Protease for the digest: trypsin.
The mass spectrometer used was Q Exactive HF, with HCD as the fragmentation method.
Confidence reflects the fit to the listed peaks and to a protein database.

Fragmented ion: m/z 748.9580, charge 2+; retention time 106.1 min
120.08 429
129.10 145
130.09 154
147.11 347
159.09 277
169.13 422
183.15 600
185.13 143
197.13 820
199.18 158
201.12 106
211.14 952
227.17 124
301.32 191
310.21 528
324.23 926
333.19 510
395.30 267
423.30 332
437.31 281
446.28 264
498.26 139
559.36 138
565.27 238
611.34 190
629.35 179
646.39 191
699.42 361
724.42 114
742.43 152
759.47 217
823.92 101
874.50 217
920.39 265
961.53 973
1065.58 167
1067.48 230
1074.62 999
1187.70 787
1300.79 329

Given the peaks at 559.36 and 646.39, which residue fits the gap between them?
Observed difference: 87.03. Matching residue: serine (S). Residue mass: 87.03.

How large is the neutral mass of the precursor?
Mass (neutral) 1495.901 Da, computed as (m/z − 1.00728) × 2.

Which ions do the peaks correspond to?
147.11	y1
333.19	y2
446.28	y3
559.36	y4
646.39	y5
759.47	y6
874.50	y7
961.53	y8
1074.62	y9
1187.70	y10
1300.79	y11
699.42	y12^2
197.13	b2
310.21	b3
423.30	b4
129.10	y1-H2O
130.09	y1-NH3
169.13	a2
395.30	a4
183.15	internal PL-CO
199.18	internal LL-CO
201.12	internal LS
211.14	internal PL
227.17	internal LL
324.23	internal PLL
437.31	internal PLLL
159.09	imm W

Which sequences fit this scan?
VPLLLSDLSLLWK (almost certain, 99%)

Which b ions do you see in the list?
b2, b3 and b4.

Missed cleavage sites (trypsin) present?
Zero.